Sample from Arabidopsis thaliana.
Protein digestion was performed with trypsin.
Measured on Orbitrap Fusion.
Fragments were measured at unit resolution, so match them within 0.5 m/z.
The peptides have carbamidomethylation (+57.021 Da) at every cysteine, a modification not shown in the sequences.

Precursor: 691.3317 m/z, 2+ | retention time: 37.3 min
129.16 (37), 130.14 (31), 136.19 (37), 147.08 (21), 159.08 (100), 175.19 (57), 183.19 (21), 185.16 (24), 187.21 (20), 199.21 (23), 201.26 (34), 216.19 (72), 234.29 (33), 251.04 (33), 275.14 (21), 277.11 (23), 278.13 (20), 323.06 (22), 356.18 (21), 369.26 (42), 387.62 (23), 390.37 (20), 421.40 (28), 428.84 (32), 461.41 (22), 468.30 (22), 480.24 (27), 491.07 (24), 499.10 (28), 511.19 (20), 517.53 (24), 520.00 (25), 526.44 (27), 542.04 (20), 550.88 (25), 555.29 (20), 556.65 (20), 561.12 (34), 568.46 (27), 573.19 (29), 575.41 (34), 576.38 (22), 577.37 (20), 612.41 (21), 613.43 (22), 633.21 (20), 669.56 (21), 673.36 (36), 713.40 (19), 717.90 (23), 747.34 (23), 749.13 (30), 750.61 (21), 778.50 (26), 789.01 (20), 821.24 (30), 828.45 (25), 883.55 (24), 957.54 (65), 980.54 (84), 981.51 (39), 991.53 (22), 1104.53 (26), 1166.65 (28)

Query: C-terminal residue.
K, lysine.

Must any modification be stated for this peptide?
Negative.

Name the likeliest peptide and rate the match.
1) TNWPYGSGVWSK	high

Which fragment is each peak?
* 129.16 = y1-H2O
* 136.19 = immonium Y
* 147.08 = y1
* 159.08 = immonium W
* 199.21 = b2-NH3
* 216.19 = b2
* 234.29 = y2
* 491.07 = y9++
* 576.38 = y5
* 883.55 = y8
* 980.54 = y9
* 981.51 = y9 iso1
* 1166.65 = y10

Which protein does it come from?
Threonine synthase 2, chloroplastic (TS2, Q9SSP5), residues 130 to 141; it is shared, with other genes numbering 1.

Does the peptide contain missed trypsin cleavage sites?
Zero.

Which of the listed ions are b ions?
b2.